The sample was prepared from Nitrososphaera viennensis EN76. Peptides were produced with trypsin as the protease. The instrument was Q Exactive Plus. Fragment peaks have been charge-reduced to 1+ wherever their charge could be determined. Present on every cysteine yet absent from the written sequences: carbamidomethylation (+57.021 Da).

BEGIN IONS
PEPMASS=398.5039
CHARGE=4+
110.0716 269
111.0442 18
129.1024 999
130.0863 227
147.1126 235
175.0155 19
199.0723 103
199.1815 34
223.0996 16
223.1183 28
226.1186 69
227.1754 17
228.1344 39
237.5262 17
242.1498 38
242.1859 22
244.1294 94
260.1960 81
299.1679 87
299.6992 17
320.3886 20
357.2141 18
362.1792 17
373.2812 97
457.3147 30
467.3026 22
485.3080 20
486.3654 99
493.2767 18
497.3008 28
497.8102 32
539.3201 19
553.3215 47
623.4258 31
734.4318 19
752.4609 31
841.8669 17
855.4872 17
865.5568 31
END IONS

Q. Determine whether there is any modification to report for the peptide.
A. Negative.

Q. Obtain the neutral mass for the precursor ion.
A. Applying (m/z − 1.00728) × 4 yields 1589.986 Da.

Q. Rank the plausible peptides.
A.
1. IKDKIGALEHLLLK (confidence 99%)

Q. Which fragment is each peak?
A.
| m/z | ion |
|---|---|
| 129.10 | y1-H2O |
| 110.07 | immonium H |
| 147.11 | y1 |
| 130.09 | y1-NH3 |
| 486.37 | y4 |
| 373.28 | y3 |
| 244.13 | int. KD |
| 260.20 | y2 |
| 553.32 | b10²⁺ |
| 242.15 | int. IGA |
| 199.18 | int. LL-CO |
| 623.43 | y5 |
| 865.56 | y7 |
| 752.46 | y6 |
| 457.31 | a4 |
| 467.30 | b4-H2O |
| 242.19 | b2 |
| 485.31 | b4 |
| 357.21 | b3 |
| 493.28 | int. LEHL |
| 299.70 | b5²⁺ |
| 227.18 | int. LL |

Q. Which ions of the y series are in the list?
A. y1, y2, y3, y4, y5, y6 and y7.

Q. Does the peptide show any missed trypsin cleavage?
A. missed=2; after K2 and K4.